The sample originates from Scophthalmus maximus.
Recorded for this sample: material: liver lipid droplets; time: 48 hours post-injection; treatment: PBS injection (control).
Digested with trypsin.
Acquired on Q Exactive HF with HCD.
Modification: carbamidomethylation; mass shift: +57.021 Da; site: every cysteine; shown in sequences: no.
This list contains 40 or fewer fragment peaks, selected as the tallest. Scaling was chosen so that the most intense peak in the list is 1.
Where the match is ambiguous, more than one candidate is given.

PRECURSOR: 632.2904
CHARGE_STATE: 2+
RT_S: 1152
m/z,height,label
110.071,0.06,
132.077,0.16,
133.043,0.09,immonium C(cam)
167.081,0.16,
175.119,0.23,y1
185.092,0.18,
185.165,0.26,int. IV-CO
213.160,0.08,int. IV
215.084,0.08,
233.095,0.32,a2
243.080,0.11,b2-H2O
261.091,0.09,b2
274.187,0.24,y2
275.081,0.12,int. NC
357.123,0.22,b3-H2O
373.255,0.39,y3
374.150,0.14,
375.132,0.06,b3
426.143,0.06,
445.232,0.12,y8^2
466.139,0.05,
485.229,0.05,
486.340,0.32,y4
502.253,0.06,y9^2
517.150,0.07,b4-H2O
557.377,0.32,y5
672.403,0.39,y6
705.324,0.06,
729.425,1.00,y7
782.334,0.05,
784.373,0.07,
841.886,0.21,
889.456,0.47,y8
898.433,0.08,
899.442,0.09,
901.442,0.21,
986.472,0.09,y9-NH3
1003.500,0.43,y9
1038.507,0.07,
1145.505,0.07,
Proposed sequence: EMNCGN[Deamidated]AIVVR - 0.90
PTMs: deamidation on N6 | Precursor error: -6.7 ppm | Explained intensity: 75% | Observed mass: 1262.566 Da